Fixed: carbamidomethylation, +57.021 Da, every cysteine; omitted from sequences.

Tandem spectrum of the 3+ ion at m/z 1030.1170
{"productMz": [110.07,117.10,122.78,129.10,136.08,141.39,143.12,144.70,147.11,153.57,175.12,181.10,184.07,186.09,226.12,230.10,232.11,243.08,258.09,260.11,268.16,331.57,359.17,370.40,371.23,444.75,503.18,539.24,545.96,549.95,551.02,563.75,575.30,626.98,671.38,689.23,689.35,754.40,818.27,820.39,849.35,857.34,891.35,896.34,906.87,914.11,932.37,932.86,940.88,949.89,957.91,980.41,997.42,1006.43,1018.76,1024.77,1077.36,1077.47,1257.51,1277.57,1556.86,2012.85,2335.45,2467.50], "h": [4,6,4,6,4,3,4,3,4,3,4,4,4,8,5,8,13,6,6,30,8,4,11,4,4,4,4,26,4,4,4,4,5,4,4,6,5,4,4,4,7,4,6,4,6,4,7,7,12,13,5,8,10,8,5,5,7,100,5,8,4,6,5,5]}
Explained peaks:
imm H: 110.07
y1-H2O: 129.10
y1: 147.11
int(AN): 186.09
int(PC-CO): 230.10
a2: 232.11
int(PC): 258.09
b2: 260.11
b3: 359.17
y3-H2O: 371.23
int(PCMN): 503.18
y9^2+: 539.24
y5: 575.30
y6: 689.35
y7: 820.39
b15^2+: 849.35
b17-H2O^2+: 940.88
b17^2+: 949.89
y8: 980.41
b18-H2O^2+: 997.42
b18^2+: 1006.43
y9: 1077.47
b22^2+: 1257.51
First choice: VCVLGDQQHCDEANANSIPCMNADELK [probable, 90%]
Mods: only the fixed ones | Molecular formula: C123H198N38O47S4 | Precursor error: +4.4 ppm | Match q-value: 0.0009 | Source protein: Ribosomal protein (bma-rpl-1, A0A0J9Y0D6) | Residues: 64-90 | Protein's organism: Brugia malayi | Stretches of unproven order: V1-C2, L4-A15, N16-S17, A23-L26

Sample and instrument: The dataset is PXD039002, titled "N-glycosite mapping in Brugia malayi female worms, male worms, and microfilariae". Derived from Brugia malayi. Recorded for this sample: material: whole worms; time: adult male; treatment: PNGase F deglycosylation in 18O water; extract: total tryptic peptides (no enrichment). Proteolysis was carried out with trypsin. These spectra were measured on Q Exactive.